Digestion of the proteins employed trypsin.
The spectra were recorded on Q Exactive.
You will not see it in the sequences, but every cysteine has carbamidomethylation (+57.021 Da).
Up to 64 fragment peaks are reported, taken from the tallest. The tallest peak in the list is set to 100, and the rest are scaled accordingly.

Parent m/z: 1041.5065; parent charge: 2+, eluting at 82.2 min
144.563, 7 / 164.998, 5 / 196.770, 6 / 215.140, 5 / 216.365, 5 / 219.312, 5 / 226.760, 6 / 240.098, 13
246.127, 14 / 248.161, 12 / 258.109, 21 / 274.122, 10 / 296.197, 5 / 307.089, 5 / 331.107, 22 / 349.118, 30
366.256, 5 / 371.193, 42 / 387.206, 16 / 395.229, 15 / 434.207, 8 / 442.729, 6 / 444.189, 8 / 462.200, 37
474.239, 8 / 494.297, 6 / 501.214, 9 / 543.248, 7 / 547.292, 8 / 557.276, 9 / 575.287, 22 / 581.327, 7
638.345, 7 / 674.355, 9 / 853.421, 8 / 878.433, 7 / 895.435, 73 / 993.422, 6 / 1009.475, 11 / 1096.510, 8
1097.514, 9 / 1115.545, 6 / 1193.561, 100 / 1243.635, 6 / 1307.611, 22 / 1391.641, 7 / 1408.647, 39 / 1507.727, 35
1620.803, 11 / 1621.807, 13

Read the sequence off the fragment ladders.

Precursor neutral mass is 2080.998 Da (m/z 1041.5065, charge state 2+).

Stepping through the y ions from the C-terminus, beginning from water plus a proton (19.018):
y2 248.161: +229.143 = maybe K + T; order not shown
y3 395.229: +147.068 = F
y4 494.297: +99.068 = V
y5 581.327: +87.030 = S
y6 638.345: +57.018 = G
y8 895.435: +257.090 = maybe C(+57.02) + P, or E + Q; order not shown
y9 1009.475: +114.040 = N
y10 1096.510: +87.035 = S
y11 1193.561: +97.051 = P
y12 1307.611: +114.050 = N
y13 1408.647: +101.036 = T
y14 1507.727: +99.080 = V
y15 1620.803: +113.076 = L/I
The whole peptide (MH+) lies 461.20 above the last y ion, matching a gap that this step does not resolve

b series (read from the N-terminus; start 1.007, a proton):
b 349.118: +348.111 = a gap that this step does not resolve
b 462.200: +113.082 = L/I
b 575.287: +113.087 = L/I
b 674.355: +99.068 = V

Putting the steps together: <348.111>LLVTNPSN<257.090>GSVF<229.143>. This is not a full sequence. Mass does not tell L from I, so L stands for either.

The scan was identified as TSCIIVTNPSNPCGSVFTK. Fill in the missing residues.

348.111: TSC[Carbamidomethyl], 348.110 by calculation
257.090: PC[Carbamidomethyl], 257.083 by calculation
229.143: TK, 229.143 by calculation
Peptide mass: 2080.992 Da (calculated).

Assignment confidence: firm
Peak assignments: {"1193.561": "y11", "895.435": "y8", "1408.647": "y13", "462.200": "b4", "1507.727": "y14", "349.118": "b3", "1307.611": "y12", "575.287": "b5", "331.107": "b3-H2O", "387.206": "internal CII", "395.229": "y3", "246.127": "internal CI-CO", "1621.807": "y15 13C", "248.161": "y2", "1620.803": "y15", "1009.475": "y9", "274.122": "internal CI", "501.214": "internal PCGSV", "557.276": "b5-H2O", "1097.514": "y10 13C", "674.355": "b6", "547.292": "a5", "474.239": "internal SCII", "1096.510": "y10", "444.189": "b4-H2O", "434.207": "a4", "581.327": "y5", "638.345": "y6", "1391.641": "y13-NH3", "494.297": "y4"}